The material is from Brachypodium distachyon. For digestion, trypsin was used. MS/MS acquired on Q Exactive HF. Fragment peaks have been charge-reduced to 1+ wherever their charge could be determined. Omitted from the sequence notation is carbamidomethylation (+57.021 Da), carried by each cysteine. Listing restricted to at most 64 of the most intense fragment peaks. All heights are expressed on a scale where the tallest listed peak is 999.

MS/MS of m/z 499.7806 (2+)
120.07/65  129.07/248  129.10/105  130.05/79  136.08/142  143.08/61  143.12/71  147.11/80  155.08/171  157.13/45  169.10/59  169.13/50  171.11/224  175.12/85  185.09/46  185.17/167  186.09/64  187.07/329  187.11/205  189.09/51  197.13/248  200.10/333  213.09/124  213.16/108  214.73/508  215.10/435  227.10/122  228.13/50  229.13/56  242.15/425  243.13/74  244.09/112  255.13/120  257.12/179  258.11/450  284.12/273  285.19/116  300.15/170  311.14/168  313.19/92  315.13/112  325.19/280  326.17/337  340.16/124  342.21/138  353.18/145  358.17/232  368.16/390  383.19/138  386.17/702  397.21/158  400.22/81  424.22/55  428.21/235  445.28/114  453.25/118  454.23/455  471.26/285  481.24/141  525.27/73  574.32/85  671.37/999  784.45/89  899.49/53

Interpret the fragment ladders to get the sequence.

The 2+ precursor at m/z 499.7806 corresponds to a neutral mass of 997.547 Da.

Stepping through the y ions from the C-terminus, beginning from water plus a proton (19.018):
y1 147.11: +128.09 = K
y? 445.28: +298.17 = a stretch that the mass alone does not identify
y? 574.32: +129.04 = E
y? 671.37: +97.05 = P
y? 784.45: +113.08 = L/I
y? 899.49: +115.04 = D
Interval from the last y ion to the full peptide (MH+): 99.06 = V

What the steps support is VDLPE<298.17>K; they leave the rest open. L = Leu or Ile.

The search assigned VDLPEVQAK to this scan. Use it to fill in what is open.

VQA accounts for the 298.17 gap (calc. 298.164).
The peptide's calculated mass is 997.544 Da.

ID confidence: 99%
Explained peaks: 129.10 = y1-H2O | 147.11 = y1 | 187.11 = a2 | 215.10 = b2 | 445.28 = y4 | 574.32 = y5 | 671.37 = y6 | 784.45 = y7 | 899.49 = y8